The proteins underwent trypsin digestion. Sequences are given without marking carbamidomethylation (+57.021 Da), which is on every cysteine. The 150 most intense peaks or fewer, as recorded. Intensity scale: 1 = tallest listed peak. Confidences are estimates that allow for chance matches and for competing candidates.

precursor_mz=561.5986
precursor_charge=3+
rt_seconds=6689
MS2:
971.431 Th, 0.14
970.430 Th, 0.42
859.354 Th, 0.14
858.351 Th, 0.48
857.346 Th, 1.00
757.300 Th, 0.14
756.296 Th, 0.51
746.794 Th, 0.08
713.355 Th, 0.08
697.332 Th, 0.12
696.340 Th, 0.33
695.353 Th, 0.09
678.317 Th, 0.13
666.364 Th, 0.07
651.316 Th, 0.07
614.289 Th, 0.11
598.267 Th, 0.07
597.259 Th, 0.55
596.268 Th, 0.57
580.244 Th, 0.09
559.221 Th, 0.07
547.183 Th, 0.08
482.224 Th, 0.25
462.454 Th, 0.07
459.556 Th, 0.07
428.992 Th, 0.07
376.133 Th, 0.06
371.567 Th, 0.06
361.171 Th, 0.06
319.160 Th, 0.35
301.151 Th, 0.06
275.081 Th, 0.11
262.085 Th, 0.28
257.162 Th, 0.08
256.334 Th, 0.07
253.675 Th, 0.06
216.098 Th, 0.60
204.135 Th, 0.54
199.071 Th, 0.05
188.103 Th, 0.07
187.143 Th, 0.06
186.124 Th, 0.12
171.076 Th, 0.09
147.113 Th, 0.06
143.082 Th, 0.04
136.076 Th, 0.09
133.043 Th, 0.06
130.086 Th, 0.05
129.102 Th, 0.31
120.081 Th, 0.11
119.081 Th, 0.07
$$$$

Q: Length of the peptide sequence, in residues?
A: 16 residues.

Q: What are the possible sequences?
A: NTNVGAGVITCNYDGK [99%]

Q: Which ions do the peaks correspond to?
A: y1 at 147.113 | y2 at 204.135 | y3 at 319.160 | y4 at 482.224 | y5 at 596.268 | y6 at 756.296 | y7 at 857.346 | y8 at 970.430 | b2 at 216.098 | b7 at 614.289 | b8 at 713.355 | y1-H2O at 129.102 | y1-NH3 at 130.086 | y2-H2O at 186.124 | y3-H2O at 301.151 | b2-NH3 at 199.071 | b7-NH3 at 597.259 | b8-H2O at 695.353 | a2 at 188.103 | internal TC at 262.085 | internal CN at 275.081 | C(cam) immonium at 133.043 | Y immonium at 136.076 | b7-NH3 M+1 at 598.267 | y6 M+1 at 757.300 | y7 M+1 at 858.351 | y7 M+2 at 859.354 | y8 M+1 at 971.431